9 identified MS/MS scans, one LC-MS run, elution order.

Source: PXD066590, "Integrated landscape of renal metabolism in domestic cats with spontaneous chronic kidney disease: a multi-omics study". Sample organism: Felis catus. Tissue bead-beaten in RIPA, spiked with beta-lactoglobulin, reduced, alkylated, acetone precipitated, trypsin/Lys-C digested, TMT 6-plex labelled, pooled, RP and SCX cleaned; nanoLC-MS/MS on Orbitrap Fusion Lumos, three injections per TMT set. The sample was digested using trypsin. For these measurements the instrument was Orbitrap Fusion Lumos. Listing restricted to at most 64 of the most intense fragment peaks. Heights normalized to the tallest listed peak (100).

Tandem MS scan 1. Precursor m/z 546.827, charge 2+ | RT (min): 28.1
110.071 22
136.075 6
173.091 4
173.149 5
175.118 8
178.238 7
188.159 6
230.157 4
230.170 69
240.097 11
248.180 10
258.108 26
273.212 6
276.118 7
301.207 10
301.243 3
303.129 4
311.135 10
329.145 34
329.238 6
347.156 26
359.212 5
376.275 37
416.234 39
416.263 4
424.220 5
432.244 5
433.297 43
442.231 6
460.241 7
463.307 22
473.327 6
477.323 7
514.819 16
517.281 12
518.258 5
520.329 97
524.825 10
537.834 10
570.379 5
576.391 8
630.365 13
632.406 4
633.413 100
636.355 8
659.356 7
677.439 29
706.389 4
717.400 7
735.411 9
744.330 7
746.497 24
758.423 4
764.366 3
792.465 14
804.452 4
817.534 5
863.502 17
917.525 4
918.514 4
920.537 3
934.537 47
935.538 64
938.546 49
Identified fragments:
- y1, 376.275
- y2, 433.297
- y3, 520.329
- y4, 633.413
- y5, 746.497
- y6, 817.534
- b3, 276.118
- b4, 347.156
- b5, 460.241
- b3-H2O, 258.108
- b4-H2O, 329.145
- b5-H2O, 442.231
- a5, 432.244
- tag ion, 230.170
Proposed peptide: SSTAIISGK[TMT6plex]
Reliability: 99%
Mods: a TMT 6/10/11-plex tag on K9 | Molecular formula: C44[13C]4H86N11[15N]O16 | Matched intensity: 46%

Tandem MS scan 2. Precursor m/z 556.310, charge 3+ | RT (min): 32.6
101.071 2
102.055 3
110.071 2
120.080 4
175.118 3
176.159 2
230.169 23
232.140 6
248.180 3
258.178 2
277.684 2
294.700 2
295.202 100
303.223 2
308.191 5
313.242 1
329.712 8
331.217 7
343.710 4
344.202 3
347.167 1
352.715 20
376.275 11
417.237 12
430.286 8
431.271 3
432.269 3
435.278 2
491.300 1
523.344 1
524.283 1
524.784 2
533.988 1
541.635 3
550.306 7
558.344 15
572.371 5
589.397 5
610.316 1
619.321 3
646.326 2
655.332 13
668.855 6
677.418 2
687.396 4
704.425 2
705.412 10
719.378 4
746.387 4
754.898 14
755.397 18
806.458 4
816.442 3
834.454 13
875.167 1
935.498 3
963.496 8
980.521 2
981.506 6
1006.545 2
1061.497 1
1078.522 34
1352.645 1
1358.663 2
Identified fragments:
- y1, 376.275
- y3, 589.397
- y3^2, 295.202
- y4, 704.425
- y4^2, 352.715
- y5^2, 417.237
- y8^2, 619.321
- y9^2, 668.855
- b1, 331.217
- b2, 430.286
- b3, 558.344
- b4, 705.412
- b5, 834.454
- b6, 963.496
- b7, 1078.522
- b9^2, 646.326
- y2-NH3^2, 258.178
- y3-NH3, 572.371
- y4-NH3^2, 344.202
- y8-H2O^2, 610.316
- b4-H2O, 687.396
- b5-H2O, 816.442
- b7-NH3, 1061.497
- a1, 303.223
- a4, 677.418
- a5, 806.458
- a6, 935.498
- p-H2O^3, 550.306
- Q immonium, 101.071
- E immonium, 102.055
- F immonium, 120.080
- tag ion, 230.169
Proposed peptide: [TMT6plex]-TVQFEEN[Deamidated]GRK[TMT6plex]
Reliability: 99%
Mods: a TMT 6/10/11-plex tag on the N-terminus, deamidation on N7 and a TMT 6/10/11-plex tag on K10 | Molecular formula: C67[13C]8H121N17[15N]2O23 | Matched intensity: 72%

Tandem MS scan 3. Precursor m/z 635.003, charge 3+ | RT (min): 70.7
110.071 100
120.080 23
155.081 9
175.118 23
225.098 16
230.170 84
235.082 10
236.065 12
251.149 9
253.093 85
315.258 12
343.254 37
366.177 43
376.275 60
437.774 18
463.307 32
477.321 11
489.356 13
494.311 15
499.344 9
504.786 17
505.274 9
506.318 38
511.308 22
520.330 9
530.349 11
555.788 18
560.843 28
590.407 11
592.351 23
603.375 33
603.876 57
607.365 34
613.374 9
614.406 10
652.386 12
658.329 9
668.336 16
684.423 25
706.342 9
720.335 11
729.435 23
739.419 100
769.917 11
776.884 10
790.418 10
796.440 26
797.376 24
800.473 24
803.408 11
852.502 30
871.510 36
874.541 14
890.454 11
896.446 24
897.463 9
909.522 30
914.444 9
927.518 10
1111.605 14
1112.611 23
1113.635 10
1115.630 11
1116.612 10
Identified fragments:
- y1, 376.275
- y2, 463.307
- y3, 592.351
- y4, 739.419
- y5, 852.502
- b2, 253.093
- b3, 366.177
- b8, 914.444
- b2-H2O, 235.082
- a2, 225.098
- H immonium, 110.071
- F immonium, 120.080
- tag ion, 230.170
Proposed peptide: DHLVTAYNHLFESK[TMT6plex]
Reliability: 99%
Mods: a TMT 6/10/11-plex tag on K14 | Molecular formula: C84[13C]4H132N21[15N]O25 | Matched intensity: 41%

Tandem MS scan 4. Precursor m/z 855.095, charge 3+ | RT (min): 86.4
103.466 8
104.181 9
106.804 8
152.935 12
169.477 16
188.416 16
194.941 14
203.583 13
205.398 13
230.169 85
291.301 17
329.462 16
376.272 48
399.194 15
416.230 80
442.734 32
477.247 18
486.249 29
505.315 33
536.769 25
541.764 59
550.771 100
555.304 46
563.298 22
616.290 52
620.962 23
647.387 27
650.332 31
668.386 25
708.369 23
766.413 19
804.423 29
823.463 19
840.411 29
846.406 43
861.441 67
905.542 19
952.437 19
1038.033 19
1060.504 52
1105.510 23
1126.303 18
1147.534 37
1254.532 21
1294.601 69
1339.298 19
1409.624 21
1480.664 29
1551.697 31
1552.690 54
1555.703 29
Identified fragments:
- y1, 376.272
- y2, 505.315
- y5, 804.423
- y6, 861.441
- y8, 1105.510
- b3, 555.304
- b4, 668.386
- b6^2, 442.734
- b7^2, 486.249
- b8^2, 550.771
- b9^2, 616.290
- b7-H2O^2, 477.247
- b8-H2O^2, 541.764
- tag ion, 230.169
Proposed peptide: [TMT6plex]-TSHITDSEMLLDEGPSDEK[TMT6plex] as its M+1 isotope
Reliability: 99%
Mods: a TMT 6/10/11-plex tag on the N-terminus and a TMT 6/10/11-plex tag on K19 | Molecular formula: C102[13C]8H178N24[15N]2O41S | Matched intensity: 41%

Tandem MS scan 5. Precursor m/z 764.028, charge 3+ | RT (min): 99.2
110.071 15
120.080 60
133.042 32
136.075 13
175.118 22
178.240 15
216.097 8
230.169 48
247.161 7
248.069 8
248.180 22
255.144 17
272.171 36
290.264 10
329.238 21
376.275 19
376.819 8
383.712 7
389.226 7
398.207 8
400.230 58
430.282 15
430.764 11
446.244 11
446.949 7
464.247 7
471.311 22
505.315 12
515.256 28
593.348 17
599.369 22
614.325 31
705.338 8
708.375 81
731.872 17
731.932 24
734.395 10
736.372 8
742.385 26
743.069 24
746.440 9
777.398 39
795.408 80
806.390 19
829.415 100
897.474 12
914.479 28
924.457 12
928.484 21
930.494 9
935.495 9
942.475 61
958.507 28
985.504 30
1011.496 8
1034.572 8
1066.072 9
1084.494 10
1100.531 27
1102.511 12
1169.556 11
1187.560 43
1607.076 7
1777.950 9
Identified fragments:
- y1, 175.118
- y2, 272.171
- y3, 400.230
- y4, 515.256
- y5, 614.325
- y6, 742.385
- y7, 829.415
- y8, 928.484
- y9, 985.504
- y10, 1100.531
- y11, 1187.560
- b1, 329.238
- b2, 430.282
- b3, 593.348
- b4, 708.375
- b5, 795.408
- b6, 942.475
- b7, 1102.511
- y2-NH3, 255.144
- y11-H2O, 1169.556
- b5-H2O, 777.398
- b6-H2O, 924.457
- b7-H2O, 1084.494
- a6, 914.479
- SQ internal, 216.097
- C[Carbamidomethyl]S internal, 248.069
- F immonium, 120.080
- C(cam) immonium, 133.042
- Y immonium, 136.075
- tag ion, 230.169
Proposed peptide: [TMT6plex]-VTYDSFC[Carbamidomethyl]SN[Deamidated]GVSQVDQPR as its M+1 isotope
Reliability: 90%
Mods: a TMT 6/10/11-plex tag on the N-terminus, carbamidomethylation on C7 and deamidation on N9 | Molecular formula: C94[13C]4H150N25[15N]O35S | Matched intensity: 70%

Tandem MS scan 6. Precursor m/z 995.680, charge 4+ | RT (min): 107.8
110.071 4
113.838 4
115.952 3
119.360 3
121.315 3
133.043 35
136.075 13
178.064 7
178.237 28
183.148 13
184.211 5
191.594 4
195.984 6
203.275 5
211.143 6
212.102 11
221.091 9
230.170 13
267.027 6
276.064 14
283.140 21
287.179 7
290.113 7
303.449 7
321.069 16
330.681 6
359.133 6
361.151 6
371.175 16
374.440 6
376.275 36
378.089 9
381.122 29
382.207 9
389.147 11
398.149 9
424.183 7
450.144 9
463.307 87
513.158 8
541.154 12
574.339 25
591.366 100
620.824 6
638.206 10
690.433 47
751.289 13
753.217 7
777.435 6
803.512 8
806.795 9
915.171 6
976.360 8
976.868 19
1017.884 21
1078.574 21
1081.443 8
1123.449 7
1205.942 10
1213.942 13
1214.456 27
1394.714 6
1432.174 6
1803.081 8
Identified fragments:
- y1, 376.275
- y2, 463.307
- y3, 591.366
- y4, 690.433
- y5, 803.512
- y7, 1078.574
- b2, 221.091
- b3, 381.122
- b4, 541.154
- b5, 638.206
- b6, 751.289
- y3-NH3, 574.339
- y3-H2O^2, 287.179
- a4, 513.158
- PI-CO internal, 183.148
- PI internal, 211.143
- PN internal, 212.102
- C[Carbamidomethyl]D internal, 276.064
- PNA internal, 283.140
- C[Carbamidomethyl]C[Carbamidomethyl] internal, 321.069
- TVC[Carbamidomethyl] internal, 361.151
- C[Carbamidomethyl]PI internal, 371.175
- GC[Carbamidomethyl]C[Carbamidomethyl] internal, 378.089
- PNAV internal, 382.207
- C[Carbamidomethyl]DL internal, 389.147
- H immonium, 110.071
- C(cam) immonium, 133.043
- Y immonium, 136.075
- tag ion, 230.170
Proposed peptide: YGC[Carbamidomethyl]C[Carbamidomethyl]PIPNAVC[Carbamidomethyl]C[Carbamidomethyl]SDHLHC[Carbamidomethyl]C[Carbamidomethyl]PQDTVC[Carbamidomethyl]DLVQSK[TMT6plex]
Reliability: 90%
Mods: carbamidomethylation on C3, carbamidomethylation on C4, carbamidomethylation on C11, carbamidomethylation on C12, carbamidomethylation on C18, carbamidomethylation on C19, carbamidomethylation on C25 and a TMT 6/10/11-plex tag on K31 | Molecular formula: C159[13C]4H256N47[15N]O54S7 | Matched intensity: 67%

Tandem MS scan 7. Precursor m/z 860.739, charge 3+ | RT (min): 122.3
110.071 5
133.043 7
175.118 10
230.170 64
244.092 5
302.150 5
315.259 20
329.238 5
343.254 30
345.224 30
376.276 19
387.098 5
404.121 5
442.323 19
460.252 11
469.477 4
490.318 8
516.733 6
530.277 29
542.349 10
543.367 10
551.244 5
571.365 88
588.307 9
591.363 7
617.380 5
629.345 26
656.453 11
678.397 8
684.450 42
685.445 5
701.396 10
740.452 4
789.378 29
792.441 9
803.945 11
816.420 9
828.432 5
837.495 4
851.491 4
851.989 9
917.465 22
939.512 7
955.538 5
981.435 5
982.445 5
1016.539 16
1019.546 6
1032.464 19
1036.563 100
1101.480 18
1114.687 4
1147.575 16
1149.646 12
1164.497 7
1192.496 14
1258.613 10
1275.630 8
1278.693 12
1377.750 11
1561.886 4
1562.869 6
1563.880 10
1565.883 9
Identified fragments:
- y1, 175.118
- y3, 345.224
- y4, 460.252
- y5, 588.307
- y6, 701.396
- y7, 816.420
- y8, 917.465
- y9, 1016.539
- y10, 1147.575
- y11, 1275.630
- b4, 530.277
- b5, 629.345
- b6, 789.378
- b8, 1032.464
- b9, 1192.496
- y11-NH3, 1258.613
- a9, 1164.497
- C[Carbamidomethyl]QD internal, 404.121
- C(cam) immonium, 133.043
- tag ion, 230.170
Proposed peptide: [TMT6plex]-AGGDVC[Carbamidomethyl]QDC[Carbamidomethyl]IQMVTDIQN[Deamidated]AVR
Reliability: 99%
Mods: a TMT 6/10/11-plex tag on the N-terminus, carbamidomethylation on C6, carbamidomethylation on C9 and deamidation on N18 | Molecular formula: C101[13C]4H175N30[15N]O38S3 | Matched intensity: 38%

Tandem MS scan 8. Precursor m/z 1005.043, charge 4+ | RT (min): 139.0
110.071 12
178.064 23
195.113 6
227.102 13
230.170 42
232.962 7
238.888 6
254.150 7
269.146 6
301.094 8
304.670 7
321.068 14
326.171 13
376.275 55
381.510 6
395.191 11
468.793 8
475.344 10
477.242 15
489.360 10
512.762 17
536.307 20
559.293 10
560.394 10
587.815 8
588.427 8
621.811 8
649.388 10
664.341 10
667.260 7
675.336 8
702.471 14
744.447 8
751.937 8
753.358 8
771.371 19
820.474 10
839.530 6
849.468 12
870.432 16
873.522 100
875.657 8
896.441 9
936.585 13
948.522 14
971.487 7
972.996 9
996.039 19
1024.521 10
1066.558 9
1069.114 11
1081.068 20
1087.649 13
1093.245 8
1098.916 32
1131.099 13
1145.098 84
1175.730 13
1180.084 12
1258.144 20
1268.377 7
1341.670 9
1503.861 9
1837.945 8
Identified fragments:
- y1, 376.275
- y2, 489.360
- y3, 560.394
- y6, 873.522
- y8, 1087.649
- b3, 559.293
- b5, 771.371
- b6, 870.432
- b7, 971.487
- b11, 1341.670
- b18^2, 1024.521
- b19^2, 1081.068
- b20^2, 1145.098
- b22^2, 1258.144
- b5-H2O, 753.358
- EP internal, 227.102
- VPG internal, 254.150
- PEV internal, 326.171
- tag ion, 230.170
Proposed peptide: [TMT6plex]-EAEPDVTAEAVPGRPVAELQPEVSEVTLPSEALK[TMT6plex] as its M+1 isotope
Reliability: 90%
Mods: a TMT 6/10/11-plex tag on the N-terminus and a TMT 6/10/11-plex tag on K34 | Molecular formula: C171[13C]8H293N41[15N]2O60 | Matched intensity: 49%

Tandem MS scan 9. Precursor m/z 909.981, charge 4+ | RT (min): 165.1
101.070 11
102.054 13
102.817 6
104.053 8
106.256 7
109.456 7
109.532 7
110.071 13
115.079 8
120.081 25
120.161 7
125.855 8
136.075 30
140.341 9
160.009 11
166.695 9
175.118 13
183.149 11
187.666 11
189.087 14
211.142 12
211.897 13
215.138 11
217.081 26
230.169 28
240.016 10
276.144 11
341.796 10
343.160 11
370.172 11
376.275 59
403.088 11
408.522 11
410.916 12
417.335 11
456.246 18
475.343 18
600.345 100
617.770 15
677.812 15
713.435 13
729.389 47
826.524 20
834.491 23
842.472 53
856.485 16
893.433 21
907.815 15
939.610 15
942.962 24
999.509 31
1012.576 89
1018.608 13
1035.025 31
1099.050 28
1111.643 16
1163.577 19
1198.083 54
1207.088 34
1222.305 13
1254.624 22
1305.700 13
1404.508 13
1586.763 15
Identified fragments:
- y1, 175.118
- y5, 600.345
- y6, 729.389
- y7, 842.472
- y9, 1012.576
- y10, 1111.643
- b2, 217.081
- b13, 1586.763
- b16^2, 893.433
- b17^2, 942.962
- b18^2, 999.509
- b19^2, 1035.025
- b20^2, 1099.050
- b21^2, 1163.577
- b22^2, 1207.088
- b22-H2O^2, 1198.083
- b23-H2O^2, 1254.624
- a2, 189.087
- PI-CO internal, 183.149
- PI internal, 211.142
- Q immonium, 101.070
- E immonium, 102.054
- M immonium, 104.053
- H immonium, 110.071
- F immonium, 120.081
Proposed peptide: SEMETVFLENLRHAAGVLAQESLVGLLEPINTR
Reliability: 90%
Mods: none | Molecular formula: C159H262N44O51S | Matched intensity: 57%